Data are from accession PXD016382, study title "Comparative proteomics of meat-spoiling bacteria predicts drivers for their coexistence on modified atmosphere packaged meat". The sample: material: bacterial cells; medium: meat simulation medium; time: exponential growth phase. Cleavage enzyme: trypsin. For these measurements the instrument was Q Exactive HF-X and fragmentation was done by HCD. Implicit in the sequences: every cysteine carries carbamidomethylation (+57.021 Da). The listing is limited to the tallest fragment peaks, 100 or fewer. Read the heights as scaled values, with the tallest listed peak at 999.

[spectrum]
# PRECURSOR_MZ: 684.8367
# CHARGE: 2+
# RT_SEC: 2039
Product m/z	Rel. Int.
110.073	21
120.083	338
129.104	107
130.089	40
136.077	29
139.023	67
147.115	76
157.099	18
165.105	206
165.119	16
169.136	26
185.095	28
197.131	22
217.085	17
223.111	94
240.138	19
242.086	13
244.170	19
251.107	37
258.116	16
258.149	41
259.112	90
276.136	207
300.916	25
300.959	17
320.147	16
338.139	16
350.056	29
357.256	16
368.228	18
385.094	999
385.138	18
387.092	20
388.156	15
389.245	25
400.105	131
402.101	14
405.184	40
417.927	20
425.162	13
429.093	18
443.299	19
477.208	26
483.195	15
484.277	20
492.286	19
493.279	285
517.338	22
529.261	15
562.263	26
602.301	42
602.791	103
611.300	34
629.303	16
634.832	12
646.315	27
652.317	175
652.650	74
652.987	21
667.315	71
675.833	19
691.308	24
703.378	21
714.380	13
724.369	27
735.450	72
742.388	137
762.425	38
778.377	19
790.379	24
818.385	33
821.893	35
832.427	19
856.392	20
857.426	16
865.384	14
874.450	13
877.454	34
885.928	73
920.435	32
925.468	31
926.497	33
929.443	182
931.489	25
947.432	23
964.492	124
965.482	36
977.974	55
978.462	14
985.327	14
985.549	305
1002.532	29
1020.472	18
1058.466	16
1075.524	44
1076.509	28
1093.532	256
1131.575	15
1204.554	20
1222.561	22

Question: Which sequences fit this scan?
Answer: FQESDMNKIEK
Assignment confidence: 99%

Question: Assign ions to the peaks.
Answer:
147.115 → y1
389.245 → y3
517.338 → y4
762.425 → y6
877.454 → y7
964.492 → y8
1093.532 → y9
611.300 → y10²⁺
276.136 → b2
405.184 → b3
1222.561 → b10
129.104 → y1-H2O
130.089 → y1-NH3
258.149 → y2-H2O
1075.524 → y9-H2O
1076.509 → y9-NH3
602.301 → y10-H2O²⁺
602.791 → y10-NH3²⁺
259.112 → b2-NH3
388.156 → b3-NH3
1204.554 → b10-H2O
675.833 → precursor-H2O²⁺
120.083 → imm. F

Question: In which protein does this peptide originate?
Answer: Zinc ribbon domain-containing protein (RAK27_10300, A0AAW9JU52, Carnobacterium maltaromaticum), residues 60 to 70.